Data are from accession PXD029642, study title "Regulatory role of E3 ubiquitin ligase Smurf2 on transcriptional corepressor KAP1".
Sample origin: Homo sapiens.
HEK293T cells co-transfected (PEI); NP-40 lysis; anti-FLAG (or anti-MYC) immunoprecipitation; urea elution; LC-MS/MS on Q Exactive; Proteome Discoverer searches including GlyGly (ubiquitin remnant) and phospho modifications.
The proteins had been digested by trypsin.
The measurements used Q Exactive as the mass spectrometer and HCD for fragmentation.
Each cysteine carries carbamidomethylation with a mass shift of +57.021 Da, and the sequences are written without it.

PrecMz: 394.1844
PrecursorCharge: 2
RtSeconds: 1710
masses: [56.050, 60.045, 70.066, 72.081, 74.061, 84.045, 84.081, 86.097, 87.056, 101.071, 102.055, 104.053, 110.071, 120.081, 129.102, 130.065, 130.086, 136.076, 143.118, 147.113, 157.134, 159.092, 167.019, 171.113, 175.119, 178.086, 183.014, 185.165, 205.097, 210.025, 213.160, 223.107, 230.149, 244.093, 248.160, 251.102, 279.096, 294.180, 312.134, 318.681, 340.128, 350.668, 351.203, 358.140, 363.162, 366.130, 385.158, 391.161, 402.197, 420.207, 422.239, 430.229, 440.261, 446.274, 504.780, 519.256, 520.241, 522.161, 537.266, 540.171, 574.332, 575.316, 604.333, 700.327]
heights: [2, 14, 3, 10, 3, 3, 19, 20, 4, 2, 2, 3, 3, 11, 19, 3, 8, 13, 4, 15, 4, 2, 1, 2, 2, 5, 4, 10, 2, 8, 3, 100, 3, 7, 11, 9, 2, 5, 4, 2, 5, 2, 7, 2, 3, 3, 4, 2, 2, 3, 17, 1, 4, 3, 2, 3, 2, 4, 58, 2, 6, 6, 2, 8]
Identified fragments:
223.107,a2
537.266,y5
84.081,imm(K-17)
129.102,y1-18
422.239,y4
147.113,y1
60.045,a1
136.076,imm(Y)
120.081,imm(F)
251.102,b2
700.327,y6
130.086,y1-17
351.203,y3
244.093,int. DAG
294.180,y2
366.130,b3
519.256,y5-18
391.161,int. DAGF
279.096,int. YD
205.097,int. GF
520.241,y5-17
350.668,y6^2
What it could be:
1. SYDAGFK (0.99)
Elemental formula: C36H50N8O12
Calculated monoisotopic mass: 786.3548 Da
Bonds covered: 6 of 6
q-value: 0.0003
From protein: Pogo transposable element with KRAB domain (POGK, Q9P215)
Protein positions: 199-205
Organism: Homo sapiens
Observed mass: 786.354 Da
Order not shown by the fragments: none